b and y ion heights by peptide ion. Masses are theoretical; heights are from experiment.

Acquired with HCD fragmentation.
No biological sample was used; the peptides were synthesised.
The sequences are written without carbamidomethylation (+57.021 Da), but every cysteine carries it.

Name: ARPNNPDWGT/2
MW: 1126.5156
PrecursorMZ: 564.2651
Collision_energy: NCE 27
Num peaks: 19
120.066 13 y1
177.087 20 y2
228.146 18 b2
277.146 1 b5²⁺
325.672 2 b6²⁺
363.166 12 y3
383.186 10 b7²⁺
439.241 5 b4
476.225 29 b8²⁺
478.193 1 y4
504.736 27 b9²⁺
553.284 53 b5
575.246 15 y5
650.337 1 b6
689.289 1 y6
765.364 100 b7
900.385 7 y8
951.443 35 b8
1008.465 12 b9

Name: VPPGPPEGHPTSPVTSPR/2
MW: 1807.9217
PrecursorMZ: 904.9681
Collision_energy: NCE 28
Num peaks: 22
197.128 10 b2
272.172 1 y2
294.181 1 b3
351.203 1 b4
359.204 1 y3
448.255 2 b5
656.373 3 y6
674.351 1 b7
729.870 17 y14²⁺
743.405 1 y7
758.381 6 y15²⁺
806.908 44 y16²⁺
855.434 100 y17²⁺
868.431 7 b9
941.505 12 y9
1078.564 2 y10
1135.585 3 y11
1153.564 1 b12
1361.681 2 y13
1458.734 1 y14
1515.755 2 y15
1612.808 9 y16

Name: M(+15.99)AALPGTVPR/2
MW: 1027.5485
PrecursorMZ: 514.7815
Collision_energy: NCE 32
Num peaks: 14
175.119 1 y1
219.080 42 b2
272.172 3 y2
290.117 37 b3
313.685 9 y6²⁺
370.227 1 y7²⁺
371.240 1 y3
403.201 3 b4
472.288 1 y4
529.309 5 y5
626.362 100 y6
739.446 21 y7
810.483 20 y8
881.520 5 y9

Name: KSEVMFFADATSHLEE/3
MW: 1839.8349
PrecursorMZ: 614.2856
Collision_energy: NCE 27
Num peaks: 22
148.060 100 y1
277.103 5 y2
358.167 3 y6²⁺
361.681 4 b6²⁺
390.187 7 y3
393.685 3 y7²⁺
435.215 4 b7²⁺
444.245 6 b4
470.733 3 b8²⁺
527.246 7 y4
560.251 3 y10²⁺
575.286 20 b5
715.326 19 y6
722.354 57 b6
726.335 9 b13²⁺
786.363 12 y7
847.398 27 b15²⁺
869.423 28 b7
901.390 29 y8
940.460 8 b8
972.427 18 y9
1055.487 10 b9

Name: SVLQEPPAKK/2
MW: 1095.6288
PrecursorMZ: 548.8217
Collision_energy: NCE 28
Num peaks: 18
147.113 9 y1
187.108 56 b2
275.208 6 y2
300.192 19 b3
346.245 2 y3
399.229 9 y7²⁺
428.250 7 b4
443.298 8 y4
455.771 88 y8²⁺
505.306 6 y9²⁺
540.350 100 y5
557.293 13 b5
654.346 1 b6
669.393 52 y6
797.452 46 y7
822.436 3 b8
910.536 67 y8
950.531 1 b9

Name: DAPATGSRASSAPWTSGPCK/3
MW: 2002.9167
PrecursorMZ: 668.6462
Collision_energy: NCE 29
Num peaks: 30
147.113 6 y1
187.071 16 b2
284.124 9 b3
307.143 2 y2
325.152 3 y6²⁺
355.161 5 b4
404.196 9 y3
456.209 4 b5
457.720 7 b10²⁺
461.218 16 y4
466.718 78 y8²⁺
502.237 5 y9²⁺
536.755 2 b12²⁺
548.250 23 y5
585.281 9 b13²⁺
649.297 36 y6
746.354 6 y14²⁺
774.865 43 y15²⁺
825.389 100 y16²⁺
835.377 20 y7
860.907 78 y17²⁺
909.434 91 y18²⁺
914.433 5 b10
932.429 48 y8
1001.465 5 b11
1003.467 2 y9
1072.502 19 b12
1090.499 2 y10
1169.555 3 b13
1177.531 2 y11

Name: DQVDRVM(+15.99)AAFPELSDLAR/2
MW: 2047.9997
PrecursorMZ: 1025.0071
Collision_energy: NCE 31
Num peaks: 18
175.119 26 y1
244.093 4 b2
246.156 3 y2
359.240 68 y3
614.289 3 b5
674.383 21 y6
796.417 54 y14²⁺
860.393 11 b7
900.479 18 y8
903.464 3 y16²⁺
967.494 100 y17²⁺
1002.467 5 b9
1047.547 4 y9
1118.584 5 y10
1149.536 11 b10
1189.621 9 y11
1375.631 4 b12
1690.774 4 b15

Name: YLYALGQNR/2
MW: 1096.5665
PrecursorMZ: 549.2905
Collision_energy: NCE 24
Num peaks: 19
175.119 1 y1
277.155 67 b2
289.162 3 y2
294.167 2 y5²⁺
329.685 1 y6²⁺
411.217 26 y7²⁺
417.220 5 y3
440.218 21 b3
467.759 3 y8²⁺
474.242 65 y4
511.255 17 b4
587.326 45 y5
624.339 6 b5
658.363 48 y6
681.361 1 b6
809.419 1 b7
821.426 100 y7
923.462 1 b8
934.510 5 y8

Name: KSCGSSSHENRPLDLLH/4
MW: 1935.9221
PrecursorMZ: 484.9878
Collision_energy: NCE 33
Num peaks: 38
156.077 100 y1
216.134 1 b2
217.097 1 b4²⁺
260.613 1 b5²⁺
269.161 8 y2
304.129 1 b6²⁺
354.208 1 y6²⁺
376.165 1 b3
382.245 3 y3
410.848 1 b11³⁺
415.223 8 y10³⁺
416.174 2 b8²⁺
444.234 2 y11³⁺
473.244 2 y12³⁺
489.280 4 y8²⁺
497.272 2 y4
519.235 10 b14³⁺
520.218 2 b5
521.262 3 y14³⁺
537.717 1 b10²⁺
553.801 9 y9²⁺
556.930 2 b15³⁺
574.606 7 y15³⁺
603.616 7 y16³⁺
607.250 3 b6
610.356 1 y5
615.768 1 b11²⁺
622.331 5 y10²⁺
665.847 3 y11²⁺
694.282 2 b7
707.409 2 y6
709.363 3 y12²⁺
752.879 3 y13²⁺
778.350 8 b14²⁺
781.390 11 y14²⁺
834.892 3 b15²⁺
977.553 1 y8
1106.595 1 y9

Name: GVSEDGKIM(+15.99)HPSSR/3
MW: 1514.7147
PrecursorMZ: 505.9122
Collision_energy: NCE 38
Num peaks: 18
157.097 36 b2
175.119 23 y1
223.622 10 y4²⁺
244.129 9 b3
262.151 4 y2
349.183 10 y3
422.211 4 y7²⁺
446.236 100 y4
514.769 26 y9²⁺
572.282 17 y10²⁺
583.295 44 y5
627.793 6 b12²⁺
636.804 4 y11²⁺
671.309 4 b13²⁺
680.320 21 y12²⁺
730.330 17 y6
843.414 21 y7
1143.557 4 y10

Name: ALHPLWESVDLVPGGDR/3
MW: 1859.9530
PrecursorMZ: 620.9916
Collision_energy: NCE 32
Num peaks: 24
175.119 9 y1
185.128 2 b2
251.124 27 y5²⁺
322.187 7 b3
347.167 1 y3
404.189 11 y4
467.743 2 b8²⁺
501.242 100 y5
507.764 2 y10²⁺
532.324 5 b5
574.790 5 b10²⁺
600.310 10 y6
631.332 1 b11²⁺
713.394 6 y7
718.404 6 b6
828.421 12 y8
847.446 9 b7
927.489 1 y9
934.478 6 b8
1014.521 1 y10
1033.547 2 b9
1148.573 27 b10
1261.658 10 b11
1360.726 2 b12

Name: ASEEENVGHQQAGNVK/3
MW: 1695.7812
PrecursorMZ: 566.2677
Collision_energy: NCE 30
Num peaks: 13
147.113 32 y1
159.076 33 b2
288.119 10 b3
417.246 13 y4
441.233 12 y8²⁺
469.744 45 y9²⁺
519.278 23 y10²⁺
576.299 49 y11²⁺
640.821 51 y12²⁺
705.342 100 y13²⁺
769.863 69 y14²⁺
813.379 34 y15²⁺
938.480 26 y9

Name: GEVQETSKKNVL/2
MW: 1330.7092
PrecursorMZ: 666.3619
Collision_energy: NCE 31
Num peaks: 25
132.102 4 y1
187.071 100 b2
231.170 13 y2
286.140 50 b3
345.213 5 y3
414.198 17 b4
459.766 3 y8²⁺
473.308 26 y4
523.796 37 y9²⁺
543.241 16 b5
551.280 43 b10²⁺
573.330 66 y10²⁺
600.815 57 b11²⁺
601.403 13 y5
637.851 8 y11²⁺
644.289 5 b6
688.435 28 y6
731.321 2 b7
789.483 58 y7
859.416 6 b8
918.525 65 y8
987.511 23 b9
1046.584 34 y9
1101.553 10 b10
1145.652 10 y10

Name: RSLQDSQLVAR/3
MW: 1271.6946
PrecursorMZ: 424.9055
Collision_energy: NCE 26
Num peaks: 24
173.116 2 y3²⁺
175.119 12 y1
229.658 5 y4²⁺
243.145 9 b4²⁺
244.140 4 b2
246.156 23 y2
293.687 3 y5²⁺
300.659 9 b5²⁺
337.203 2 y6²⁺
344.175 10 b6²⁺
345.224 78 y3
357.224 35 b3
408.204 2 b7²⁺
458.309 100 y4
464.746 2 b8²⁺
485.283 33 b4
514.280 1 b9²⁺
586.367 37 y5
600.310 60 b5
673.399 9 y6
687.342 23 b6
788.426 11 y7
815.401 38 b7
928.485 5 b8